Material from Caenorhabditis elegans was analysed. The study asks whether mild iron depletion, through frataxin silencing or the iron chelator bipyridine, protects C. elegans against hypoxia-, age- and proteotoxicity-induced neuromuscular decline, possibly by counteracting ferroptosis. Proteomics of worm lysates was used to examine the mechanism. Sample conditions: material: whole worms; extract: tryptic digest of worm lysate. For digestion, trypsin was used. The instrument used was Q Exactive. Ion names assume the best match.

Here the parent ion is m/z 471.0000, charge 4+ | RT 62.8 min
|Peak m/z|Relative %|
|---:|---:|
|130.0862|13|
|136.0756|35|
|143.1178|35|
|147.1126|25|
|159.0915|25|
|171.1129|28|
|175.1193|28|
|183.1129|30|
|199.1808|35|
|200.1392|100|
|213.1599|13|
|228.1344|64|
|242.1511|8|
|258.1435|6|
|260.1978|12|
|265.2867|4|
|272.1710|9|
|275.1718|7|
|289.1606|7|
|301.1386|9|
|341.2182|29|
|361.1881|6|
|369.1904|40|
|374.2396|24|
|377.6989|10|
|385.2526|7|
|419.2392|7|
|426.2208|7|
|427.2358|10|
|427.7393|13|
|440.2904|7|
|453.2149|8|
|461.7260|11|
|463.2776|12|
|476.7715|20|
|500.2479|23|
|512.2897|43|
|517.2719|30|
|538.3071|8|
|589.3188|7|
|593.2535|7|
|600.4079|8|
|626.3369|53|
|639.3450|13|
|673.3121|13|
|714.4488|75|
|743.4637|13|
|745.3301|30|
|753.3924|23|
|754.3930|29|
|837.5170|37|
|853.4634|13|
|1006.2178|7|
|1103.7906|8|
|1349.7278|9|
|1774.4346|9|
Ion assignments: 175.1193 y1; 242.1511 internal-GAL; 289.1606 y3; 341.2182 internal-VQL; 369.1904 y7-NH3++; 377.6989 y7++; 426.2208 y4; 427.2358 y8++; 440.2904 internal-VVQL; 476.7715 y9++; 512.2897 y10++; 626.3369 y6; 745.3301 b7; 754.3930 y7; 853.4634 y8
Suggested sequence: NMKQDGALAVVQLSHGGR (99%)
Elemental formula: C78H133N27O25S | Theoretical neutral mass: 1879.9687 Da | Mass error: +1.2 ppm | Matched intensity: 29% | Cleavages seen: 9 of 17 | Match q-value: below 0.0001 | Protein match: NADH:flavin oxidoreductase/NADH oxidase N-terminal domain-containing protein (CELE_F17A9.4, O16214) | Location: 114-131 | Protein's organism: Caenorhabditis elegans